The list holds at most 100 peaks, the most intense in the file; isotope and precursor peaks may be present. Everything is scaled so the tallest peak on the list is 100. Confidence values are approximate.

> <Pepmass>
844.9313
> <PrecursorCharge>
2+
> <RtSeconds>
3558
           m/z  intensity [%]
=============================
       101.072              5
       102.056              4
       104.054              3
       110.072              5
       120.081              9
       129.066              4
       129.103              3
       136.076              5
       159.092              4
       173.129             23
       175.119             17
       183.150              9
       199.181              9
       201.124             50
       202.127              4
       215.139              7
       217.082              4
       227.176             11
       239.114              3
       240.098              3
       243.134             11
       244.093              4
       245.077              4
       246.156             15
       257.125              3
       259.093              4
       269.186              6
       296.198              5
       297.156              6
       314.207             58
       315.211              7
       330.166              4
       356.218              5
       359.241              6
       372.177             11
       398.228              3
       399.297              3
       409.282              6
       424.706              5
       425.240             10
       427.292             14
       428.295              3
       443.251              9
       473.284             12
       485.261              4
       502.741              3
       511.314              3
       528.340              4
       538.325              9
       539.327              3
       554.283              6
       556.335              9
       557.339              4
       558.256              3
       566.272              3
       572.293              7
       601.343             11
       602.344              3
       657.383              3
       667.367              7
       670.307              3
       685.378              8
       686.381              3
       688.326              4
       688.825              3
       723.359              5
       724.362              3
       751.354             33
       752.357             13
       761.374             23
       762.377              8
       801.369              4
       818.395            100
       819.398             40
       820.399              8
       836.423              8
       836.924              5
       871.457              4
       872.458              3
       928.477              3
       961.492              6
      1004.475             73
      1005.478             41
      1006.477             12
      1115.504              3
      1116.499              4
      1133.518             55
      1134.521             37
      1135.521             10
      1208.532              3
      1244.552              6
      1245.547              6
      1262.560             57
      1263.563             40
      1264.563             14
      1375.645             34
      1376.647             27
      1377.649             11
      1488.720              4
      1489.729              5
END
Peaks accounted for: 175.119 y1, 246.156 y2, 359.241 y3, 473.284 y4, 601.343 y5, 761.374 y6, 818.395 y7, 1004.475 y8, 502.741 y8²⁺, 1133.518 y9, 1262.560 y10, 1375.645 y11, 688.326 y11²⁺, 1488.720 y12, 201.124 b2, 314.207 b3, 427.292 b4, 556.335 b5, 685.378 b6, 871.457 b7, 928.477 b8, 801.369 y7-NH3, 1115.504 y9-H2O, 1116.499 y9-NH3, 558.256 y9-H2O²⁺, 1244.552 y10-H2O, 296.198 b3-H2O, 409.282 b4-H2O, 538.325 b5-H2O, 667.367 b6-H2O, 173.129 a2, 399.297 a4, 528.340 a5, 657.383 a6, 199.181 internal-LI-CO, 215.139 internal-LE-CO, 227.176 internal-LI, 243.134 internal-LE, 259.093 internal-EE, 356.218 internal-ILE, 372.177 internal-LEE, 485.261 internal-ILEE, 101.072 imm Q, 102.056 imm E, 159.092 imm W, 202.127 b2 M+1, 315.211 b3 M+1, 428.295 b4 M+1, 539.327 b5-H2O M+1, 557.339 b5 M+1, 602.344 y5 M+1, 686.381 b6 M+1, 688.825 y11²⁺ M+1, 762.377 y6 M+1, 819.398 y7 M+1, 820.399 y7 M+2, 872.458 b7 M+1, 1005.478 y8 M+1, 1006.477 y8 M+2, 1134.521 y9 M+1, 1135.521 y9 M+2, 1245.547 y10-H2O M+1, 1263.563 y10 M+1, 1264.563 y10 M+2, 1376.647 y11 M+1, 1377.649 y11 M+2, 1489.729 y12 M+1
Suggested sequence: SLILEEWGC(cam)QNLAR
Chance of being right: 0.99
Other possibilities: n/a
Calculated mass: 1687.8352 Da | Matched intensity: 84% | Bonds covered: 12 of 13 | From protein: Zinc finger protein with KRAB and SCAN domains 1 (ZKSCAN1, P17029) | Location: 235-248 | Order not shown by the fragments: S1-L2

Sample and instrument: The sample is from Homo sapiens. Method used for fragmentation: HCD.